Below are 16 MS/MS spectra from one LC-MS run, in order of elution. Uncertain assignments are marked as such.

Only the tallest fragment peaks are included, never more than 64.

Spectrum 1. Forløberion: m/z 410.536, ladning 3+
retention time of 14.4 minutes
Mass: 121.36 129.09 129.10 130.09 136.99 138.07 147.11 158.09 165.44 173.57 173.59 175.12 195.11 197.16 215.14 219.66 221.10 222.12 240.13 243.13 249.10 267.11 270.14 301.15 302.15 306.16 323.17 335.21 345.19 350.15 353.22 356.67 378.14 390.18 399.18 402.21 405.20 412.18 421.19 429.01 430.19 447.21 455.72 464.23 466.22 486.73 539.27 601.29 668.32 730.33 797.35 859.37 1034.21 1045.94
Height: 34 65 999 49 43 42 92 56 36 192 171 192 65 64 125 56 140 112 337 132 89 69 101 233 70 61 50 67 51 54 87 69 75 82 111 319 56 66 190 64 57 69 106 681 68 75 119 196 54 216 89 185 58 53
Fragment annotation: 175.12 y1 +R; 306.16 y2 +M; 464.23 y4 +GT; 601.29 y5 +H; 301.15 y5 2+; 730.33 y6 +E; 859.37 y7 +E; 430.19 y7 2+; 486.73 y8 2+ +I; 158.09 y1-NH3; 390.18 y3-NH3; 356.67 y6-H2O 2+; 421.19 y7-H2O 2+; 240.13 b2-H2O; 353.22 b3-H2O
Top hit: EKIEEHGTMR
Est. probability: 99%

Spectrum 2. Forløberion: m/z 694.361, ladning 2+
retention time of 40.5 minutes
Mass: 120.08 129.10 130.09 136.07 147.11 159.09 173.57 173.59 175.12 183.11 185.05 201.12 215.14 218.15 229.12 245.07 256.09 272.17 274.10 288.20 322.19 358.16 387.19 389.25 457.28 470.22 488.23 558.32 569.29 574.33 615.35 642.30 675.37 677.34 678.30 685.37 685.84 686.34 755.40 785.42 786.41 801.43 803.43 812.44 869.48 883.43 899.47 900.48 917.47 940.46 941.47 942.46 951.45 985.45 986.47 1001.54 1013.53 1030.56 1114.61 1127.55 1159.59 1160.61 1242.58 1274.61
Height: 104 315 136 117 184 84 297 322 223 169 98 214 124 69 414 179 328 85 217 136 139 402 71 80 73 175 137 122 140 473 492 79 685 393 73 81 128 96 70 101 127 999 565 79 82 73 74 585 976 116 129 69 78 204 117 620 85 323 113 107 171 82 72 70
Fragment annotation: 175.12 y1 +R; 288.20 y2 +L; 389.25 y3 +T; 574.33 y5 +GQ; 675.37 y6 +T; 803.43 y7 +Q; 917.47 y8 +N; 1030.56 y9 +L; 1159.59 y10 +E; 1274.61 y11 +D; 229.12 b2 +LD; 358.16 b3 +E; 785.42 y7-H2O; 786.41 y7-NH3; 899.47 y8-H2O; 1013.53 y9-NH3; 201.12 a2; 685.84 parent-NH3 2+
Top hit: LDELNQTGQTLR
Est. probability: 99%

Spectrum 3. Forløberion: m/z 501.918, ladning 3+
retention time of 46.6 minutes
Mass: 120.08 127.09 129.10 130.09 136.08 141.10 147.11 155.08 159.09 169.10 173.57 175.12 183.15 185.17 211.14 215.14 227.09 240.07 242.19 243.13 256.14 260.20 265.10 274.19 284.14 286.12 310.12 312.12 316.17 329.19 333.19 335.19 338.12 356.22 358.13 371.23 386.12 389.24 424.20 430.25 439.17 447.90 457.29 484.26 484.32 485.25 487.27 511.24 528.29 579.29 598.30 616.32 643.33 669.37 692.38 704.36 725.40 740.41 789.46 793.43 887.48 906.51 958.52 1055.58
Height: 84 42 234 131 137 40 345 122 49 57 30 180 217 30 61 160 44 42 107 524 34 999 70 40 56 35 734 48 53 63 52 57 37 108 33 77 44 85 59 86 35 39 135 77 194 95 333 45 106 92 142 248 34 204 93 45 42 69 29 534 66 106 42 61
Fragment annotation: 175.12 y1 +R; 329.19 y3 +PG; 457.29 y4 +K; 669.37 y6 +PD; 335.19 y6 2+; 740.41 y7 +A; 887.48 y8 +F; 958.52 y9 +A; 1055.58 y10 +P; 528.29 y10 2+; 120.08 F immonium; 136.08 Y immonium
Top hit: YPGMPAFAPDKPGR
Est. probability: 90%

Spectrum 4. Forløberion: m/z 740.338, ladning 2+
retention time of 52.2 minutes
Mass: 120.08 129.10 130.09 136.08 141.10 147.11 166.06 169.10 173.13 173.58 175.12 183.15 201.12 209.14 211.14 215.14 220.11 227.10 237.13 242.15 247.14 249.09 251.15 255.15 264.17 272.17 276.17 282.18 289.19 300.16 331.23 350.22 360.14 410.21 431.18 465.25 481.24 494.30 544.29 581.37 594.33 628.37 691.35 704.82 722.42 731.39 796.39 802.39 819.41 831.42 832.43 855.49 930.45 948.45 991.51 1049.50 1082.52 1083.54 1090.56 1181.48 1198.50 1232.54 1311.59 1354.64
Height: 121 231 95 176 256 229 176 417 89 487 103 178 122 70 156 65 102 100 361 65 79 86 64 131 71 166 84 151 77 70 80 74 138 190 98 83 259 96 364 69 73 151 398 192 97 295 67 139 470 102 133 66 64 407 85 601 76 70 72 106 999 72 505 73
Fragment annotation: 175.12 y1 +R; 272.17 y2 +P; 544.29 y6; 691.35 y7 +F; 819.41 y8 +Q; 410.21 y8 2+; 948.45 y9 +E; 1049.50 y10 +T; 1198.50 y11 +C[+45.9877]; 1311.59 y12 +L; 704.82 y13 2+ +P; 169.10 b2 +AP; 282.18 b3 +L; 431.18 b4 +C[+45.9877]; 255.15 y2-NH3; 802.39 y8-NH3; 930.45 y9-H2O; 1181.48 y11-NH3; 264.17 b3-H2O; 141.10 a2; 183.15 internal PL-CO; 211.14 internal PL; 360.14 internal PLC[+45.9877]; 120.08 F immonium
Top hit: APLC[+45.9877]TEQFGSGAPR
Est. probability: 99%

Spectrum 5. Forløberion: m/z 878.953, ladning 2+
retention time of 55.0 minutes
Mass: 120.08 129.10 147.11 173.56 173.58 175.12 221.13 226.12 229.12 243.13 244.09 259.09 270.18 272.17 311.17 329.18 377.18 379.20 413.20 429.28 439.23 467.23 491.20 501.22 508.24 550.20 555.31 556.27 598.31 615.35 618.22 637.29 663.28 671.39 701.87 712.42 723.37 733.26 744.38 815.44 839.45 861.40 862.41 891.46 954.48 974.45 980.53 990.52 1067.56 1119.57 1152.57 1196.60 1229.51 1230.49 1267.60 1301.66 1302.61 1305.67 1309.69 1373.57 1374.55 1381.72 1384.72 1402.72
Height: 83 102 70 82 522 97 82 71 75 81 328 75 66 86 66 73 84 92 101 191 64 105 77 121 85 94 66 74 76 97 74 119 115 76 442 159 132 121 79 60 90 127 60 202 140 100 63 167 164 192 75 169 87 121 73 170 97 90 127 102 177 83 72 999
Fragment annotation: 175.12 y1 +R; 598.31 y5; 839.45 y7 +LQ; 954.48 y8 +D; 1067.56 y9 +I; 1196.60 y10 +E; 1309.69 y11 +L; 377.18 b3 +TFQ; 221.13 a2; 120.08 F immonium
Top hit: TFQALEIDLQAQHSR
Est. probability: 90%

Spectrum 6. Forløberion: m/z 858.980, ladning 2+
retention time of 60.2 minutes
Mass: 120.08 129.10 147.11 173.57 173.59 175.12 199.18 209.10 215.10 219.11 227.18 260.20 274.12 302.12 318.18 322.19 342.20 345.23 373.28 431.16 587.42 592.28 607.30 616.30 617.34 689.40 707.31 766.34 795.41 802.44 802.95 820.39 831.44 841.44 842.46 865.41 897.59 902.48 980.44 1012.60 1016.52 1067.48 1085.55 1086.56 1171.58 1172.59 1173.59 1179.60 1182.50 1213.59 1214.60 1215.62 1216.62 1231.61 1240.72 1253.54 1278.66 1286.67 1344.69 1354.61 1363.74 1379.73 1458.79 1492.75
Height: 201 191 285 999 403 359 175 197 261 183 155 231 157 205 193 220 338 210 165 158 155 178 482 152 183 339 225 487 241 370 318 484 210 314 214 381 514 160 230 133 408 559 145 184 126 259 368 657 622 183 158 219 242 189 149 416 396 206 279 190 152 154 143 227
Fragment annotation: 147.11 y1 +K; 260.20 y2 +L; 373.28 y3 +I; 587.42 y5 +TI; 897.59 y8 +PNV; 1012.60 y9 +D; 1240.72 y11 +DL; 689.40 y12 2+ +H; 802.44 y14 2+ +PE; 592.28 b5; 820.39 b7 +LD; 1231.61 b11; 616.30 b11 2+; 1344.69 b12 +I; 129.10 y1-H2O; 1213.59 b11-H2O; 607.30 b11-H2O 2+
Top hit: IPEHDLDPNVTIILK
Est. probability: 99%

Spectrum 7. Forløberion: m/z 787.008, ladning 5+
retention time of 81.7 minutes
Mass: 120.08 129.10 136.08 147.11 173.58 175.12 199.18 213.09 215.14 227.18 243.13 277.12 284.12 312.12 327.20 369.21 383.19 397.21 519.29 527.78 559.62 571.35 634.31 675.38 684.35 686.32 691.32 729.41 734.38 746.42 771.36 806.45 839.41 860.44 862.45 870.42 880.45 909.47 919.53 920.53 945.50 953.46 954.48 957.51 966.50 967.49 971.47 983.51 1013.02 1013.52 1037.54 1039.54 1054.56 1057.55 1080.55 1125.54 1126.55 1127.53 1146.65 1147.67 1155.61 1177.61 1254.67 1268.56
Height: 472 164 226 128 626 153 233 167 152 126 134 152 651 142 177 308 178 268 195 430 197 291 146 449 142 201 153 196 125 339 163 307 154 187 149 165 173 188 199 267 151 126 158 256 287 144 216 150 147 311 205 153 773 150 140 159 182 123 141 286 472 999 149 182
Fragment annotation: 147.11 y1 +K; 571.35 y5; 729.41 y7 +SA; 957.51 y9 +PM; 1054.56 y10 +P; 527.78 y10 2+; 1155.61 y11 +T; 1254.67 y12 +V; 1013.02 y18 2+; 129.10 y1-H2O; 1037.54 y10-NH3; 312.12 b3-NH3; 686.32 b6-H2O; 839.41 b15-NH3 2+; 945.50 b17-NH3 2+; 983.51 parent 4+; 284.12 internal PGE; 383.19 internal APDV; 120.08 F immonium; 136.08 Y immonium; 1013.52 y18 2+ M+1
Top hit: QEAVFEILDKPGETHVIPYEMLHVTPPMSAPDVLK
Est. probability: 90%

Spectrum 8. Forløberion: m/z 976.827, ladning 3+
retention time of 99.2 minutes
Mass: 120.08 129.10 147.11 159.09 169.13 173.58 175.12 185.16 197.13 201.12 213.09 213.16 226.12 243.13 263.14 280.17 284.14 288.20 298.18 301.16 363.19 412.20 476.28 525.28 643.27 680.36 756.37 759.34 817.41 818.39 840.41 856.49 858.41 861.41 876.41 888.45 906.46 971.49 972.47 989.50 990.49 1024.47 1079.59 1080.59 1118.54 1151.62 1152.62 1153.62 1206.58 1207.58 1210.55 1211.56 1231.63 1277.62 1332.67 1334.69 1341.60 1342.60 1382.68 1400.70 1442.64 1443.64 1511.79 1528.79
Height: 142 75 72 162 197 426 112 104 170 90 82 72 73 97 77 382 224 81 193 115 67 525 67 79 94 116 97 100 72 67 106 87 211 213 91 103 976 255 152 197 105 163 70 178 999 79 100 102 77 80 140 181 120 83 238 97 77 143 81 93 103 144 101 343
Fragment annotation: 147.11 y1 +K; 363.19 y3 +TD; 476.28 y4 +L; 680.36 y6 +GF; 906.46 y8 +PE; 1118.54 y10 +PD; 1231.63 y11 +L; 1332.67 y12 +T; 1528.79 y14 +PV; 213.16 b2 +LV; 876.41 b9; 989.50 b10 +L; 1400.70 b13 +PWQ; 129.10 y1-H2O; 888.45 y8-H2O; 1511.79 y14-NH3; 1277.62 y23-H2O 2+; 858.41 b9-H2O; 971.49 b10-H2O; 1382.68 b13-H2O; 185.16 a2; 169.13 internal PV-CO; 197.13 internal PV; 201.12 internal VT; 213.09 internal PD; 226.12 internal QP; 280.17 internal PVT-H2O; 298.18 internal PVT; 412.20 internal PWQ; 525.28 internal LPWQ; 643.27 internal PDPEGF; 120.08 F immonium; 159.09 W immonium
Top hit: LVGSTADMTLPWQPVTLPDPEGFLTDK
Est. probability: 90%

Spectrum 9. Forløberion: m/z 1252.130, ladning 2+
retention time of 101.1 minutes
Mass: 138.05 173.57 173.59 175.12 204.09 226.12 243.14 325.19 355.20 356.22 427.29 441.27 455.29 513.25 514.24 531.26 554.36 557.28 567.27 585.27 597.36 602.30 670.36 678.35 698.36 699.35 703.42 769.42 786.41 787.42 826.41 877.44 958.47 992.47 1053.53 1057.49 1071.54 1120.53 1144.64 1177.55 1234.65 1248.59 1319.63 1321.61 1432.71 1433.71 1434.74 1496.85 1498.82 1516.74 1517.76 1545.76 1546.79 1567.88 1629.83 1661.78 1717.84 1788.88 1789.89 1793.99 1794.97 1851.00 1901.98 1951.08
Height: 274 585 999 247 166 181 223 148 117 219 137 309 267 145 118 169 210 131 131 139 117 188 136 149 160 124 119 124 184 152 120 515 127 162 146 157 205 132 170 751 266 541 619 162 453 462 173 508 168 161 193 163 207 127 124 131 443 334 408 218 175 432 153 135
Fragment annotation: 175.12 y1 +R; 678.35 y5; 877.44 y7 +AQ; 992.47 y8 +D; 1120.53 y9 +Q; 1177.55 y10 +G; 1248.59 y11 +A; 1319.63 y12 +A; 1432.71 y13 +L; 1545.76 y14 +I; 1717.84 y16 +GD; 1788.88 y17 +A; 1901.98 y18 +L; 531.26 b5; 602.30 b6 +A; 786.41 b8 +LA; 958.47 b10 +GD; 1071.54 b11 +I; 513.25 b5-H2O; 514.24 b5-NH3; 585.27 b6-NH3; 698.36 b7-NH3; 826.41 b9-NH3; 1053.53 b11-H2O; 1433.71 y13 M+1; 1789.89 y17 M+1
Top hit: ATMNLALAGDILAAGQDAQC[+45.9877]QLLR
Est. probability: 99%

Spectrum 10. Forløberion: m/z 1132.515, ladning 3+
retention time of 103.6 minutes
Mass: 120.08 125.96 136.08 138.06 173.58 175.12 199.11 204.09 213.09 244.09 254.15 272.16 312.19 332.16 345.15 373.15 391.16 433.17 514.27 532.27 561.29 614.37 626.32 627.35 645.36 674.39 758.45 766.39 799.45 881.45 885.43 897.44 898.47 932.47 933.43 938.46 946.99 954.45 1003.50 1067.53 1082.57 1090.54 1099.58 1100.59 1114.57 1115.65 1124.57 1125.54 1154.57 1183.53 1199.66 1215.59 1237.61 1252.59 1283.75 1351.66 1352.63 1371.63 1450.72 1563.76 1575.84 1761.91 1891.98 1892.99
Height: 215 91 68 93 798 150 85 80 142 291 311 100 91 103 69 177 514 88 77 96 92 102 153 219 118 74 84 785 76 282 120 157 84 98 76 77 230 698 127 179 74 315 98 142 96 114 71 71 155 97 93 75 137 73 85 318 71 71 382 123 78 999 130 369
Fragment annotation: 175.12 y1 +R; 766.39 y6; 897.44 y7 +M; 954.45 y8 +G; 1067.53 y9 +I; 1154.57 y10 +S; 885.43 b8; 1237.61 y11-H2O; 1352.63 y12-H2O; 332.16 internal FPS; 373.15 internal GMPS; 120.08 F immonium; 136.08 Y immonium
Top hit: DLPDFPSINVDPAGLDDEDDTSIGMPSLMYR
Est. probability: 60%
Other possibilities: anything else [40%]
Probable co-eluting peptide: ENFIPTIVNFSAEEISDAIR (2+), giving 244.09 b2; 391.16 b3; 674.39 y6; 932.47 y8; 1003.50 y9; 1090.54 y10; 1351.66 y12; 1450.72 y13; 1761.91 y16

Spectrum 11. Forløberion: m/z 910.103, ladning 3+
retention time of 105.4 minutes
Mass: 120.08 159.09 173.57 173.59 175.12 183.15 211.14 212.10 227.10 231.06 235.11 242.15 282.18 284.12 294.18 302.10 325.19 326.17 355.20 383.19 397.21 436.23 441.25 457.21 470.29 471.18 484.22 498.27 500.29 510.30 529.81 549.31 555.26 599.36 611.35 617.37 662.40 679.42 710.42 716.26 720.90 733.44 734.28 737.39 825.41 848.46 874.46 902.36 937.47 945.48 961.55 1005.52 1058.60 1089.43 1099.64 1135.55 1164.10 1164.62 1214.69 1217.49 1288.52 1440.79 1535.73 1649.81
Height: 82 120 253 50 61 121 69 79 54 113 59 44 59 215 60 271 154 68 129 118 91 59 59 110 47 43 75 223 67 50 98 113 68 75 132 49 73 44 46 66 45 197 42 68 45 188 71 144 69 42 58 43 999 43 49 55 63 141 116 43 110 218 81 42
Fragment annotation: 175.12 y1 +R; 436.23 y4 +FGG; 549.31 y5 +I; 662.40 y6 +I; 733.44 y7 +A; 848.46 y8 +D; 961.55 y9 +I; 1058.60 y10 +P; 529.81 y10 2+; 1214.69 y12 +GV; 1440.79 y14 +PE; 720.90 y14 2+; 902.36 b8; 1217.49 b10 +WE; 1288.52 b11 +A; 471.18 b4-NH3; 716.26 b6-H2O; 183.15 internal PI-CO; 211.14 internal PI; 227.10 internal PE; 284.12 internal DPA; 326.17 internal PID; 383.19 internal PEGV; 397.21 internal PIDA; 457.21 internal PIMD; 484.22 internal PAWE; 510.30 internal PIDAI; 555.26 internal PAWEA; 120.08 F immonium; 159.09 W immonium
Top hit: QC[+45.9877]PIMDPAWEAPEGVPIDAIIFGGR
Est. probability: 99%

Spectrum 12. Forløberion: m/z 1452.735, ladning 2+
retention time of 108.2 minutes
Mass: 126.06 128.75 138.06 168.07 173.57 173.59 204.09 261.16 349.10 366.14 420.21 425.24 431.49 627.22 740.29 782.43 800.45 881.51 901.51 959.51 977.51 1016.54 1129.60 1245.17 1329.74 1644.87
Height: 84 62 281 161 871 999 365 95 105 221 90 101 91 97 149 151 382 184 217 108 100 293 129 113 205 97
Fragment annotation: 420.21 y4; 800.45 y8; 901.51 y9 +T; 1016.54 y10 +D; 1129.60 y11 +I; 1329.74 y13 +SI; 1644.87 y16 +DSI; 627.22 b5; 740.29 b6 +L; 782.43 y8-H2O; 349.10 internal C[+45.9877]AQ; 425.24 internal PVLD
Top hit: FMC[+45.9877]AQLPNPVLDSISIIDTPGILSGEK
Est. probability: 90%

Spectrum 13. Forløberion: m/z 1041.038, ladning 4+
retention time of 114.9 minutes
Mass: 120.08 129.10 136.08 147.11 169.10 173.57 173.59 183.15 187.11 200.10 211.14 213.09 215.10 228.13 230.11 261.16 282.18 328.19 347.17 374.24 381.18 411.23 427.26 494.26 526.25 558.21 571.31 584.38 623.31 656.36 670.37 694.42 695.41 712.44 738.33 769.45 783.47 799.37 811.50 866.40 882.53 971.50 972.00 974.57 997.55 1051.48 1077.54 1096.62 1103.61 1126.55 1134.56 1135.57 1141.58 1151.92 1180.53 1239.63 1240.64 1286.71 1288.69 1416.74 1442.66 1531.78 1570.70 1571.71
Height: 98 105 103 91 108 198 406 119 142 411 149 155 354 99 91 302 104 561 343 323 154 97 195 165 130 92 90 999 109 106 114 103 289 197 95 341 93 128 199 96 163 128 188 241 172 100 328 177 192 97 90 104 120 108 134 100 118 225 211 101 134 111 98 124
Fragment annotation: 147.11 y1 +K; 261.16 y2 +N; 374.24 y3 +L; 584.38 y5 +PI; 712.44 y6 +Q; 811.50 y7 +V; 974.57 y8 +Y; 1103.61 y9 +E; 1288.69 y11 +GQ; 1416.74 y12 +Q; 1531.78 y13 +D; 971.50 y17 2+; 1077.54 y19 2+ +PD; 215.10 b2 +DV; 328.19 b3 +L; 427.26 b4 +V; 656.36 b6 +TQ; 769.45 b7 +L; 882.53 b8 +L; 997.55 b9 +D; 1096.62 b10 +V; 129.10 y1-H2O; 695.41 y6-NH3; 187.11 a2; 169.10 internal PA; 183.15 internal LP-CO; 200.10 internal AQ; 211.14 internal LP; 213.09 internal PD; 228.13 internal LN; 230.11 internal TQ; 282.18 internal PAI; 381.18 internal PDPA; 411.23 internal PAIE; 494.26 internal PDPAI; 526.25 internal PAIED; 623.31 internal PDPAIE; 136.08 Y immonium; 972.00 y17 2+ M+1
Top hit: DVLVTQLLDVLNNEEAQLPDPAIEDQGQEYVQPILNK
Est. probability: 99%

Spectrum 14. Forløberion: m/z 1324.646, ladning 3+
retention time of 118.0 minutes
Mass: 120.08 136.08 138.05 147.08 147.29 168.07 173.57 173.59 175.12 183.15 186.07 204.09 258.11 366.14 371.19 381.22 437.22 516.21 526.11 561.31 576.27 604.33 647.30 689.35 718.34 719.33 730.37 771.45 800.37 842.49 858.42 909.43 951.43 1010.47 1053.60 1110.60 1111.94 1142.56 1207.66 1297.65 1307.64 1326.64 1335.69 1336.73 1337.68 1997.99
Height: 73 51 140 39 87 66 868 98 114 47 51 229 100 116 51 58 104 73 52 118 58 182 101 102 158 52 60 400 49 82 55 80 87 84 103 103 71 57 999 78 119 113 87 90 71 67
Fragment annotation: 175.12 y1 +R; 561.31 y4 +SWI; 771.45 y6 +PL; 842.49 y7 +A; 1110.60 y10 +GPN; 1207.66 y11 +P; 604.33 y11 2+; 647.30 b5; 718.34 b6 +A; 516.21 b4-H2O; 258.11 internal EQ; 371.19 internal EQL; 437.22 internal PGPNA; 120.08 F immonium; 136.08 Y immonium
Top hit: EFEQLAPILDGFSLMTYDYSTSQQPGPNAPLSWIR
Est. probability: 90%

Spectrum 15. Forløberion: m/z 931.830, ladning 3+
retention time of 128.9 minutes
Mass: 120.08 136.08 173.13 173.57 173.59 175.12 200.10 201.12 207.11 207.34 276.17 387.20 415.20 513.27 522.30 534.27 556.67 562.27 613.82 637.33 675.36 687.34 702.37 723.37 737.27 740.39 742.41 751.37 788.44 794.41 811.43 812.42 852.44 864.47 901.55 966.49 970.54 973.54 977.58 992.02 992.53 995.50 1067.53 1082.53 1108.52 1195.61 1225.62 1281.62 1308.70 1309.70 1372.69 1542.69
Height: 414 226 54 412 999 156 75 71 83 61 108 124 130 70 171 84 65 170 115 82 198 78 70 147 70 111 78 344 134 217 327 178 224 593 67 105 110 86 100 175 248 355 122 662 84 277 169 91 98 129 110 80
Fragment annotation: 175.12 y1 +R; 276.17 y2 +T; 522.30 y4 +FV; 637.33 y5 +D; 751.37 y6 +N; 864.47 y7 +L; 995.50 y8 +M; 1082.53 y9 +S; 1195.61 y10 +L; 1308.70 y11 +L; 992.02 y17 2+; 513.27 b5; 740.39 b7 +NL; 811.43 b8 +A; 1225.62 b12; 1372.69 b13 +F; 723.37 b7-NH3; 794.41 b8-NH3; 173.13 internal LS-CO; 200.10 internal AQ; 201.12 internal LS; 415.20 internal PPGY; 562.27 internal PPGYF; 120.08 F immonium; 136.08 Y immonium; 992.53 y17 2+ M+1; 1309.70 y11 M+1
Top hit: EAAQLNLAPPGYFLLLSMLNDFVTR
Est. probability: 99%

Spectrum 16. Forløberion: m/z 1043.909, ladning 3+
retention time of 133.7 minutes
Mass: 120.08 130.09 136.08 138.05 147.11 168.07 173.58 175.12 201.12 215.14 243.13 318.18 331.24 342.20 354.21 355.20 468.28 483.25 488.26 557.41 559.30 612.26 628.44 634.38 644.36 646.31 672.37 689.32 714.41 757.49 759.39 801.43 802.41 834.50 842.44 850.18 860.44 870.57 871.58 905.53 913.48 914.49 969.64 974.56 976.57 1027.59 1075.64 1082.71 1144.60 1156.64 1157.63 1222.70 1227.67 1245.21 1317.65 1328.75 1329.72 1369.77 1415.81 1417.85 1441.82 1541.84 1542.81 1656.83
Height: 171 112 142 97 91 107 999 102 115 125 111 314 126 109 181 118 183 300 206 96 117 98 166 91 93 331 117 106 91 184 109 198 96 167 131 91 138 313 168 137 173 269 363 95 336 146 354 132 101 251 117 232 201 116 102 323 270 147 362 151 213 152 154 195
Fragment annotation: 147.11 y1 +K; 331.24 y3 +AL; 557.41 y5 +IL; 628.44 y6 +A; 757.49 y7 +E; 870.57 y8 +I; 969.64 y9 +V; 1082.71 y10 +L; 1415.81 y13 +SDM; 215.14 b2 +TL; 714.41 b7; 974.56 b9 +LF; 130.09 y1-NH3; 355.20 b4-H2O; 468.28 b5-H2O; 342.20 internal IID; 120.08 F immonium
Top hit: TLASIIDLFNQAAGDAISDMLVIEAILALK
Est. probability: 90%

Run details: This sample is of Mus musculus origin. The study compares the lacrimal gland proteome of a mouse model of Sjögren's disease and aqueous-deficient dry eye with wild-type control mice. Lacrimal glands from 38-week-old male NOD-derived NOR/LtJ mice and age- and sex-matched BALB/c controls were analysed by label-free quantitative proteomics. Sample details: material: lacrimal gland; strain: BALB/c; health: healthy control; time: 38 weeks of age; extract: urea lysate, S-Trap tryptic digest. Digestion was done with trypsin. Mass spectrometer Orbitrap Fusion ETD, fragmentation HCD.